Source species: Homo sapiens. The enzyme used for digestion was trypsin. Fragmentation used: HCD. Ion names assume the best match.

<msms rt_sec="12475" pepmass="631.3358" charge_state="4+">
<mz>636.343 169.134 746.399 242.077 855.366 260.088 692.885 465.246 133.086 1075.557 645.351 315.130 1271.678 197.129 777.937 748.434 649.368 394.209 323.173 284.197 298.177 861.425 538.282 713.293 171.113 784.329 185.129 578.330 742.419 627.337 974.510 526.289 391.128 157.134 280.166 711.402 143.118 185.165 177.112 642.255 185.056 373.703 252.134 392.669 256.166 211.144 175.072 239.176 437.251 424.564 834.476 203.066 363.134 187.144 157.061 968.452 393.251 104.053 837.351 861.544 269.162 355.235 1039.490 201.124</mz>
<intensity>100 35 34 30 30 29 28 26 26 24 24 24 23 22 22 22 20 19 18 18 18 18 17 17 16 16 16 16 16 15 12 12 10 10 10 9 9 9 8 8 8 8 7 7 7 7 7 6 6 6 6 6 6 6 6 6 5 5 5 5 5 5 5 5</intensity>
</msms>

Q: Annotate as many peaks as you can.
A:
645.351  y5
746.399  y6
373.703  y6++
861.425  y7
974.510  y8
1075.557  y9
538.282  y9++
1271.678  y11
636.343  y11++
424.564  y11+++
692.885  y12++
742.419  y13++
777.937  y14++
834.476  y15++
711.402  y21+++
203.066  b2
260.088  b3
391.128  b4
642.255  b7
713.293  b8
784.329  b9
855.366  b10
968.452  b11
1039.490  b12
627.337  y11-H2O++
185.056  b2-H2O
242.077  b3-H2O
837.351  b10-H2O
175.072  a2
363.134  a4
143.118  internal AV-CO
157.134  internal AI-CO
169.134  internal PV-CO
171.113  internal AV
185.129  internal AI
197.129  internal PV
201.124  internal VT
211.144  internal LP
252.134  internal PPG
256.166  internal AAI
280.166  internal PVT-H2O
284.197  internal IAV
298.177  internal PVT
323.173  internal PPGA
355.235  internal AIAV
394.209  internal PPGAA
465.246  internal PPGAAA
526.289  internal PVTLD
104.053  immonium M

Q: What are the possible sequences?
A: N(+0.98)SGMPPGAAAIAVLPVTLDTPMNRK
How sure: 99%